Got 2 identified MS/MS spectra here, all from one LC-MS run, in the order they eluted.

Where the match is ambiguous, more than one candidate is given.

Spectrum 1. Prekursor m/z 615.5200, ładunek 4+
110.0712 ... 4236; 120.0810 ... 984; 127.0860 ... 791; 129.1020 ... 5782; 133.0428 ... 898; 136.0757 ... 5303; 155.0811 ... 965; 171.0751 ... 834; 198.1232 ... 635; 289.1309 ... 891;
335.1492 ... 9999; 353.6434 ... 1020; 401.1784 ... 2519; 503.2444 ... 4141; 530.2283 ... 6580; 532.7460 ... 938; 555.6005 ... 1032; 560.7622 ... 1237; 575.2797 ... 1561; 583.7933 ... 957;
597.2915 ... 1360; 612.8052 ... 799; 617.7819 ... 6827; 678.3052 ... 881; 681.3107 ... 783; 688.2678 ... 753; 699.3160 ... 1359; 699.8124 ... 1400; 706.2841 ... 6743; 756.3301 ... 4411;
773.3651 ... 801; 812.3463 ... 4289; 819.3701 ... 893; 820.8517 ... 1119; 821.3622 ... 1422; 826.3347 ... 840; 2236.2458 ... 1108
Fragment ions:
335.15  y2 +C[+57.0215]R
503.24  y8²⁺
560.76  y9²⁺ +D
617.78  y10²⁺ +N
699.32  y11²⁺ +Y
756.33  y12²⁺ +N
820.85  y13²⁺ +E
289.13  b2 +C[+57.0215]K
706.28  b7
353.64  b7²⁺
819.37  b8 +I
812.35  y13-NH3²⁺
688.27  b7-H2O
401.18  b8-H2O²⁺
133.04  a1
136.08  Imm-Y
699.81  y11²⁺ 13C
Shortlist:
- C[+57.0215]KTGSGDIENYNDATQVRDC[+57.0215]R 0.90
Order taken from the database: C1-K2, T3-D7, A14-D19, C20-R21

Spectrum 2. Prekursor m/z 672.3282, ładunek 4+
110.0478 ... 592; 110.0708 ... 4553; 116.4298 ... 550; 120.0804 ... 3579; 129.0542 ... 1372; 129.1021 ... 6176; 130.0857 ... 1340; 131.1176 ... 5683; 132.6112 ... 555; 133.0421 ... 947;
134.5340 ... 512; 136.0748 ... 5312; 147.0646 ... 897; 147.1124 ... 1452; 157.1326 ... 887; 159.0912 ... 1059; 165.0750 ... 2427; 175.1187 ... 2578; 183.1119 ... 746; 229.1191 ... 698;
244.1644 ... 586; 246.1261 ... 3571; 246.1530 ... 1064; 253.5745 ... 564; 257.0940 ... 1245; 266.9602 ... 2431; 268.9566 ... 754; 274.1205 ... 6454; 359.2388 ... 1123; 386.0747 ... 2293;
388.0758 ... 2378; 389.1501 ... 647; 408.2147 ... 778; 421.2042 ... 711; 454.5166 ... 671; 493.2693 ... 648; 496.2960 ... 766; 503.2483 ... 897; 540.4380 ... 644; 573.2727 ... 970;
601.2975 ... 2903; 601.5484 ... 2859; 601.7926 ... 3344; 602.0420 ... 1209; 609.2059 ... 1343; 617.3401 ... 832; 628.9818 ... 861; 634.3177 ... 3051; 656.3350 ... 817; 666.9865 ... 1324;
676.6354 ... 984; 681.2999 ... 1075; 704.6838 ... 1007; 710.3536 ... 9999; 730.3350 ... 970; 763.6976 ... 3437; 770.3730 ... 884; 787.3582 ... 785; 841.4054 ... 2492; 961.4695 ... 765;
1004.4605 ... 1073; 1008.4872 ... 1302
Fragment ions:
175.12  y1 +R
246.15  y2 +A
359.24  y3 +L
496.30  y4 +H
656.34  y5 +C[+57.0215]
770.37  y6 +N
841.41  y7 +A
421.20  y7²⁺
1004.46  y8 +Y
634.32  y16³⁺
1008.49  y17²⁺ +D
710.35  y18³⁺ +L
763.70  y19³⁺ +C[+57.0215]
601.30  y20⁴⁺ +L
389.15  internal C[+57.0215]LD
110.07  Imm-H
133.04  Imm-C(cam)
136.07  Imm-Y
601.55  y20⁴⁺ 13C
Shortlist:
- [+42.0106]-ELLC[+57.0215]LDGTRKPVEEYANC[+57.0215]HLAR 0.90
Order taken from the database: E1-L2, G7-E14

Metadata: Organism(s): Homo sapiens. The sample: material: urine; clinical group: healthy; extract: protein fraction (ultrafiltration retentate, digested); fraction: fraction 7-9; method: LC-MS/MS, Q Exactive. Peptides were fragmented with HCD.